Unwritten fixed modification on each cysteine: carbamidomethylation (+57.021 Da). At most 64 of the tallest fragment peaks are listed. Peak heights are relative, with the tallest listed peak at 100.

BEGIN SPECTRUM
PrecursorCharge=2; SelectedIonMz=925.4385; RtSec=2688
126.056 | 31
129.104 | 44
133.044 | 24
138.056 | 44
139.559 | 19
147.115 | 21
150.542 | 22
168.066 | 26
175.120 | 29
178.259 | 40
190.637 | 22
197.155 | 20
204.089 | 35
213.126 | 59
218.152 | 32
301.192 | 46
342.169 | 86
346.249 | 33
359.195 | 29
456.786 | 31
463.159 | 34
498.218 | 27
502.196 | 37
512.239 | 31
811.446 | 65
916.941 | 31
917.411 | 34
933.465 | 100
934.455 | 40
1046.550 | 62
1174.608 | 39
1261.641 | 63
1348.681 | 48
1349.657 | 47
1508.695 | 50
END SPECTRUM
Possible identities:
- [+27.9949]-IAECSSQLAEEEEKAK | 85%
Elemental formula: C75H124N20O32S; Calculated mass: 1848.8411 Da; Mass error: +11.5 ppm; Protein's organism: Homo sapiens; Measured neutral mass: 1848.862 Da
Ions assigned: {"y1-H2O": 129.10, "imm C(cam)": 133.04, "y1": 147.12, "b2": 213.13, "y2": 218.15, "b3": 342.17, "y3": 346.25, "b8": 917.41, "y8": 933.47, "y9": 1046.55, "y10": 1174.61, "y11": 1261.64, "y12": 1348.68, "y13": 1508.70}

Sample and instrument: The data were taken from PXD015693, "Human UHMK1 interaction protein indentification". Material from Homo sapiens was analysed. Flag-UHMK1 or empty vector transfected into HEK293T; anti-Flag M2 agarose pull-down overnight, washes, elution, SDS-PAGE, gel cut, in-gel digestion; LC-MS/MS on LCQ Classic ion trap. Recorded for this sample: strain: HEK293T; material: cells; extract: anti-Flag M2 immunoprecipitate, SDS-PAGE gel; method: LCQ Classic ion trap MS/MS. The proteins underwent trypsin digestion. Fragmentation was done with HCD.